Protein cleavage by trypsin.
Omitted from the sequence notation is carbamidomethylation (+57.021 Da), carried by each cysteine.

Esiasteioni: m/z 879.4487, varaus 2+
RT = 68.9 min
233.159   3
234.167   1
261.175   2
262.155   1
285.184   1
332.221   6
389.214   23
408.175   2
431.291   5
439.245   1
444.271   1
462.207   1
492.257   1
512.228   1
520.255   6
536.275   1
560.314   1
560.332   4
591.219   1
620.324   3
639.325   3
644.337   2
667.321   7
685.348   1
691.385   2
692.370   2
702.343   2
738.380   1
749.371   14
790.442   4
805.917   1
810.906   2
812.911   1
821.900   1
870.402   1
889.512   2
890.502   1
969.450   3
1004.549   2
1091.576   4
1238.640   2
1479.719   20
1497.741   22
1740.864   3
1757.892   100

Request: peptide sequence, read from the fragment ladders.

Precursor m/z 879.4487 at 2+ works out to 1756.883 Da neutral mass.

y ladder, read from the C-terminal end, beginning with water plus a proton (19.018):
y ion 332.221: +313.203 = unidentified residues
y ion 431.291: +99.070 = V
y ion 560.332: +129.041 = E
y ion 691.385: +131.053 = M
y ion 790.442: +99.057 = V
y ion 889.512: +99.070 = V
y ion 1004.549: +115.037 = D
y ion 1091.576: +87.027 = S
y ion 1238.640: +147.064 = F
y ion 1497.741: +259.101 = a gap that could be C(+57.02) + V, or M + Q
From the last y ion to the intact peptide (MH+): 260.15 = a gap that could be F + L/I

b ladder, starting at 1.007 for a proton, read from the N-terminus:
b ion 389.214: +388.207 = unidentified residues
b ion 520.255: +131.041 = M
b ion 667.321: +147.066 = F

Between the cleavages of b 389.214 and y 1497.741, by the precursor mass: 128.06 = Q

From these steps alone: <gap 260.15>QMFSDVVMEV<gap 313.203>.

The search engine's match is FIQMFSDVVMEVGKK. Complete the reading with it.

FI weighs 260.152, for the gap of 260.15.
GKK weighs 313.211, for the gap of 313.203.
Total: 1756.889 Da calculated, 1756.883 Da from the precursor.

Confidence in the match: firm
Interpreted peaks: precursor at 1757.89; b3 at 389.21; y13 at 1497.74; y13-H2O at 1479.72; y13(2+) at 749.37; b5 at 667.32; b4 at 520.26; y3 at 332.22; y4 at 431.29; y5 at 560.33; y7 at 790.44; y10 at 1091.58; a2 at 233.16; a5 at 639.33; y11 at 1238.64; y6 at 691.39; y8 at 889.51; y9 at 1004.55; a4 at 492.26; y12(2+) at 685.35; y14(2+) at 805.92